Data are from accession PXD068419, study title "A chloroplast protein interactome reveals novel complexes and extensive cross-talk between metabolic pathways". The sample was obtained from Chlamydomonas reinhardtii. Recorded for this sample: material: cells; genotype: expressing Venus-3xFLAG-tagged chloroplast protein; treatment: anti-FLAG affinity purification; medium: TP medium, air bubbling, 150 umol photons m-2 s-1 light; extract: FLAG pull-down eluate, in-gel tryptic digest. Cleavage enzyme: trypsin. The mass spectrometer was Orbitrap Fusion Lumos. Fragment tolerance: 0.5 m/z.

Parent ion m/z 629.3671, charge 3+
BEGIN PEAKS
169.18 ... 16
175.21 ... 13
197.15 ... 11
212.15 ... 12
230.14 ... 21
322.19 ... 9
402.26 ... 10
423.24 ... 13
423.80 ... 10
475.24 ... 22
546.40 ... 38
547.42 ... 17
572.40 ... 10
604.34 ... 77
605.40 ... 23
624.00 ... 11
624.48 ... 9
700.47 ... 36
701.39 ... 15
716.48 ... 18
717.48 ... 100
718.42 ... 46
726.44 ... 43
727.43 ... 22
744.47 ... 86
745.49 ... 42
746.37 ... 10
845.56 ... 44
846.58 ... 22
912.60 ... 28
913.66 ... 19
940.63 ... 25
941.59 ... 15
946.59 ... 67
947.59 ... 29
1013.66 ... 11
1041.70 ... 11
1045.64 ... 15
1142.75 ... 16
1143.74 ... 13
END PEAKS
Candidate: LRYLPTPVTKIEQTAR
Chance of being right: 0.99
Also possible: none found
Formula: C85H144N24O24 | Error: +0.5 ppm | Explained intensity: 76% | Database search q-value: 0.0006 | Precursor neutral mass: 1885.079 Da | Residues whose order the peaks leave open: L1-L4, Q13-A15
Ions assigned: 717.48 y6+, 744.47 b6+, 604.34 y5+, 946.59 y8+, 718.42 y6+ isotope, 845.56 y7+, 726.44 b6-H2O+, 745.49 b6+ isotope, 546.40 b4+, 947.59 y8+ isotope, 940.63 b8+, 605.40 y5+ isotope, 846.58 y7+ isotope, 475.24 y4+, 716.48 a6+, 547.42 b4+ isotope, 1142.75 y10+, 941.59 b8+ isotope, 1045.64 y9+, 1143.74 y10+ isotope, 175.21 y1+, 423.24 y7++, 1041.70 b9+, 322.19 b5++